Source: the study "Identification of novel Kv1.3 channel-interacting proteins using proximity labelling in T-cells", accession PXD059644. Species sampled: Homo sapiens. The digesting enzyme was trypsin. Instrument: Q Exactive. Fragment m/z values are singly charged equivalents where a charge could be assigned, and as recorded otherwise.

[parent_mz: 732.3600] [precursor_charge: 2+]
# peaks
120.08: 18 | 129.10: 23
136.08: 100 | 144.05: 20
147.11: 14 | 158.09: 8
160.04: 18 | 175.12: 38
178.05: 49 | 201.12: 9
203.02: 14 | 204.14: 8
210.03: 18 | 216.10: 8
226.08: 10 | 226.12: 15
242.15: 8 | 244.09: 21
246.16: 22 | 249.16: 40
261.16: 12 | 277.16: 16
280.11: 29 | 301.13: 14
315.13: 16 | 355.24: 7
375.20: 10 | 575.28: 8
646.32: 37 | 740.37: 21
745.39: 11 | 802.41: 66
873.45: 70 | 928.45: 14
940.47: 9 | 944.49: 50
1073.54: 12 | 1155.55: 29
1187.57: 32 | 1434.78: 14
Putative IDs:
1. YLNEAAGVAAEEAR (0.99)
Modifications: none | Elemental formula: C62H98N18O23 | Calculated monoisotopic mass: 1462.7052 Da | Error: +0.2 ppm | Cleavages seen: 10 of 13 | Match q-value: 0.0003 | From protein: 5'-3' exoribonuclease 1 (XRN1, Q8IZH2) | Organism: Homo sapiens
Explained peaks: 175.12 y1, 246.16 y2, 375.20 y3, 575.28 y5, 646.32 y6, 745.39 y7, 802.41 y8, 873.45 y9, 944.49 y10, 1187.57 y12, 277.16 b2, 158.09 y1-NH3, 249.16 a2, 216.10 int(NE-CO), 226.08 int(NE-H2O), 242.15 int(VAA), 244.09 int(NE), 315.13 int(NEA), 136.08 Imm-Y